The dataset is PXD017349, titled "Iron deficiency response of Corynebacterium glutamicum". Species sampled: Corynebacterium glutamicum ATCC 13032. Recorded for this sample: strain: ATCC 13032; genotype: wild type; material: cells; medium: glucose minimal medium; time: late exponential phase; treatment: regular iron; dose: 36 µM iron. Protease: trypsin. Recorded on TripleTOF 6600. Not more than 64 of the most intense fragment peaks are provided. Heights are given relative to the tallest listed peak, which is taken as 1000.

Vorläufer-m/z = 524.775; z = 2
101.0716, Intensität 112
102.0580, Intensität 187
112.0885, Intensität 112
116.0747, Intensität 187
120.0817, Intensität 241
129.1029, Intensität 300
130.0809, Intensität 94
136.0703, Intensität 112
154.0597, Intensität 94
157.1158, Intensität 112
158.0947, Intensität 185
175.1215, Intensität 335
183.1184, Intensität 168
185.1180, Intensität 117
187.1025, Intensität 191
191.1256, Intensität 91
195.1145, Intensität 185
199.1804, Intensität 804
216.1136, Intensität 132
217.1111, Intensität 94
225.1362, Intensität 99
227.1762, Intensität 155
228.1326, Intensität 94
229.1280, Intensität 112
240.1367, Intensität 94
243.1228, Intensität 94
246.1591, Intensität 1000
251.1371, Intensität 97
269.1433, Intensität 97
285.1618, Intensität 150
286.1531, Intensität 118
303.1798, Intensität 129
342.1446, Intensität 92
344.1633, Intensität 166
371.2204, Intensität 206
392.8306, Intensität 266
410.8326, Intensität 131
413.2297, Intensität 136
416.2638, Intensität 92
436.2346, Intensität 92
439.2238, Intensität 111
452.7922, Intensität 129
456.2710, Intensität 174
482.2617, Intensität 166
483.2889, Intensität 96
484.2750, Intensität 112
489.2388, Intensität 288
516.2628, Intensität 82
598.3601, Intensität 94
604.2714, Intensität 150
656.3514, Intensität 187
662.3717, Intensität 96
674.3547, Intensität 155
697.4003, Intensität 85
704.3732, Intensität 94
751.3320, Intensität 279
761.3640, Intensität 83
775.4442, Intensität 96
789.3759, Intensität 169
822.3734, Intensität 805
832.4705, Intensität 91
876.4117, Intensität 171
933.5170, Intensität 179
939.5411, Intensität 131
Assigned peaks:
ion	m/z
y1	175.12
y2	246.16
y4	489.24
y5	604.27
y6	751.33
y7	822.37
b2	227.18
y1-NH3	158.09
y2-NH3	229.13
y3-NH3	344.16
a2	199.18
prec-NH3++	516.26
imm Q	101.07
imm R-NH3	112.09
imm F	120.08
Candidate: LIAFDQDAR
P(correct): 99%
Elemental formula: C46H73N13O15
Calculated mass: 1047.5349 Da
Intensity explained: 43%
Bonds covered: 6 of 8
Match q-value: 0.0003
Precursor neutral mass: 1047.535 Da
Stretches of unproven order: Q6-D7
Apparently also in the isolation window: KLEVQVSDEELQR (3+), giving y2 303.18, y3 416.26, b5 598.36, y6 789.38, y7 876.41